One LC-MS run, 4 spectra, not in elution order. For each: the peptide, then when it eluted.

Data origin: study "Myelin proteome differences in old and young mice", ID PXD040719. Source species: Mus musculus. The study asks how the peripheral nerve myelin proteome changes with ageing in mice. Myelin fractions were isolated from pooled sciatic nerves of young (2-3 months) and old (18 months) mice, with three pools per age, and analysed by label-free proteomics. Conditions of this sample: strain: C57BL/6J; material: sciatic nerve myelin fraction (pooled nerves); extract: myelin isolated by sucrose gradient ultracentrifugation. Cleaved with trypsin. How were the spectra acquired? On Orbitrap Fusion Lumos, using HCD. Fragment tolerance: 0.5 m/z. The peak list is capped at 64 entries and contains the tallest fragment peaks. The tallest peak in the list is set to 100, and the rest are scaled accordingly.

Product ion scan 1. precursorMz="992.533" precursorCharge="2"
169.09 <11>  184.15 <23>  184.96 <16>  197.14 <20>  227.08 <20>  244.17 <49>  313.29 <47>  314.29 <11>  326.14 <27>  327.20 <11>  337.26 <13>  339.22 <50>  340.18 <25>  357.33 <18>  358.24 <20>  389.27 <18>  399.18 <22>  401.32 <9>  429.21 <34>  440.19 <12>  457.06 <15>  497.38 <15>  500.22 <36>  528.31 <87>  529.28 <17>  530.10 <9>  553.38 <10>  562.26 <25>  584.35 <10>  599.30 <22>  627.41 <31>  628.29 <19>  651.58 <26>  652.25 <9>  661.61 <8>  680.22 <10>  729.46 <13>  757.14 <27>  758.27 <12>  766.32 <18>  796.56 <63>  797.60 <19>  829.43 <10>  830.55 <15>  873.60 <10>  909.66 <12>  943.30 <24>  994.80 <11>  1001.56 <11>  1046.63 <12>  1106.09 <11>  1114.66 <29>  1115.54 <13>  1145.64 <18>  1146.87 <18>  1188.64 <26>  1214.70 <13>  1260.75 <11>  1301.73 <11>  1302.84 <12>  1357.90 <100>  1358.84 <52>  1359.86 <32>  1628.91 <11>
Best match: VPEMAVPDVHLPDVQLPK (prob. 0.99)
Fragment annotation: 244.17 -> y2, 357.33 -> y3, 584.35 -> y5, 796.56 -> y7, 909.66 -> y8, 1046.63 -> y9, 1145.64 -> y10, 1260.75 -> y11, 1357.90 -> y12, 943.30 -> y17++, 197.14 -> b2, 326.14 -> b3, 528.31 -> b5, 627.41 -> b6, 1188.64 -> b11, 227.08 -> y2-NH3, 339.22 -> y3-H2O, 169.09 -> a2, 429.21 -> a4, 500.22 -> a5, 599.30 -> a6, 529.28 -> b5 M+1, 797.60 -> y7 M+1, 1358.84 -> y12 M+1
Retention time: 49.9 min

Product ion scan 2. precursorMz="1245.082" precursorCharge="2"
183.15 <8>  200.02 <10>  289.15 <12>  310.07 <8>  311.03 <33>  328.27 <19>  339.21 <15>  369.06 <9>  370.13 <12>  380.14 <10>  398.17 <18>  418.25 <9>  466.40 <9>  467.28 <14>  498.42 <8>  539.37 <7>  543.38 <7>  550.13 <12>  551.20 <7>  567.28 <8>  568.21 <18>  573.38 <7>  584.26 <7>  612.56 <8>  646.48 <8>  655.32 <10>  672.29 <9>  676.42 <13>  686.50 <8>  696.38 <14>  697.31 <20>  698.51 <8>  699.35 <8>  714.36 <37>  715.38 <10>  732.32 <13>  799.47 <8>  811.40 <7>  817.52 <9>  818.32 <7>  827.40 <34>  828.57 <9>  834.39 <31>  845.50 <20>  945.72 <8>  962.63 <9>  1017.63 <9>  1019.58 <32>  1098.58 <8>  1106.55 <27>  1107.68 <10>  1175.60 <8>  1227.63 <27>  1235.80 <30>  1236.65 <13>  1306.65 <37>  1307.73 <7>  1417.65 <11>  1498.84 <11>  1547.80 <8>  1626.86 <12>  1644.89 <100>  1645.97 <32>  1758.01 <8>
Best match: QAQSSTEIPLQAESGQGTEEEAAK (prob. 0.99)
Fragment annotation: 289.15 -> y3, 418.25 -> y4, 676.42 -> y6, 834.39 -> y8, 962.63 -> y9, 1019.58 -> y10, 1106.55 -> y11, 1306.65 -> y13, 1547.80 -> y15, 1644.89 -> y16, 1758.01 -> y17, 328.27 -> b3, 732.32 -> b7, 845.50 -> b8, 1417.65 -> y14-NH3, 1626.86 -> y16-H2O, 183.15 -> b2-NH3, 398.17 -> b4-NH3, 714.36 -> b7-H2O, 827.40 -> b8-H2O, 817.52 -> a8, 1107.68 -> y11 M+1, 1307.73 -> y13 M+1, 1645.97 -> y16 M+1
Retention time: 24.2 min

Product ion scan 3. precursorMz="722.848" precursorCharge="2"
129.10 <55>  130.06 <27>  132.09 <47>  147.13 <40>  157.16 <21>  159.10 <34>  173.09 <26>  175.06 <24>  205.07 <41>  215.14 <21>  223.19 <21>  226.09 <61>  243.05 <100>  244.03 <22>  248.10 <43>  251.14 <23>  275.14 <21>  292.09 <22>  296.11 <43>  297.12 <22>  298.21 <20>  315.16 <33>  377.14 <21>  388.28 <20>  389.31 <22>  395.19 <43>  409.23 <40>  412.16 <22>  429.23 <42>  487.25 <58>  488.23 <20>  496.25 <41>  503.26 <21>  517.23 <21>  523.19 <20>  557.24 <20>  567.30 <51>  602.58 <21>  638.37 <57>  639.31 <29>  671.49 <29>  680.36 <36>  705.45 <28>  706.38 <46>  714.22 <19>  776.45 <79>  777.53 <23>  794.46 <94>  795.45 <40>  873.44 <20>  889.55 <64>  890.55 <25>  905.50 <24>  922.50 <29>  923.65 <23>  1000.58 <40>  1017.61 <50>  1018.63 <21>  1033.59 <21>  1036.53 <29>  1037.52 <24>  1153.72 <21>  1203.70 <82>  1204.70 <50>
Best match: FGSCQQGVAATFTK (prob. 0.99)
Fragment annotation: 147.13 -> y1, 248.10 -> y2, 395.19 -> y3, 496.25 -> y4, 567.30 -> y5, 638.37 -> y6, 794.46 -> y8, 922.50 -> y9, 205.07 -> b2, 292.09 -> b3, 523.19 -> b5, 129.10 -> y1-H2O, 905.50 -> y9-NH3, 377.14 -> b4-H2O, 639.31 -> y6 M+1, 795.45 -> y8 M+1
Retention time: 26.7 min

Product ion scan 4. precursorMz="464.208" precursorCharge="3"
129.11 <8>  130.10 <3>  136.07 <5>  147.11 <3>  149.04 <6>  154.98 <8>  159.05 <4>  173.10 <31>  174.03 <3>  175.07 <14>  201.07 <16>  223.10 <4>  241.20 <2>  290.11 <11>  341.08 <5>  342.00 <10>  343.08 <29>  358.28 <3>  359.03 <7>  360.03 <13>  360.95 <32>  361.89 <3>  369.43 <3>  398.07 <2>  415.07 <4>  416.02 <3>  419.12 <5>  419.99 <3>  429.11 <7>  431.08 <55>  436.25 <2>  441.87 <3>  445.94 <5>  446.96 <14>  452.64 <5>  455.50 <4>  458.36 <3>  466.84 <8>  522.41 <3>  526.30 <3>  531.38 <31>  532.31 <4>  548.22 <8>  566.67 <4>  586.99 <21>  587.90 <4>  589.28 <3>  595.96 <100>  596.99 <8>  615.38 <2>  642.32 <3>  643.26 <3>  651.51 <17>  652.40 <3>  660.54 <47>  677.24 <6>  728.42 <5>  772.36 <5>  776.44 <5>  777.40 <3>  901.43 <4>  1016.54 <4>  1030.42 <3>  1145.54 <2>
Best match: AEEERVEEEDR (prob. 0.99)
Fragment annotation: 175.07 -> y1, 290.11 -> y2, 419.12 -> y3, 548.22 -> y4, 677.24 -> y5, 776.44 -> y6, 466.84 -> y7++, 531.38 -> y8++, 595.96 -> y9++, 660.54 -> y10++, 201.07 -> b2, 615.38 -> b5, 586.99 -> y9-H2O++, 651.51 -> y10-H2O++, 173.10 -> a2, 777.40 -> y6 M+1
Retention time: 9.3 min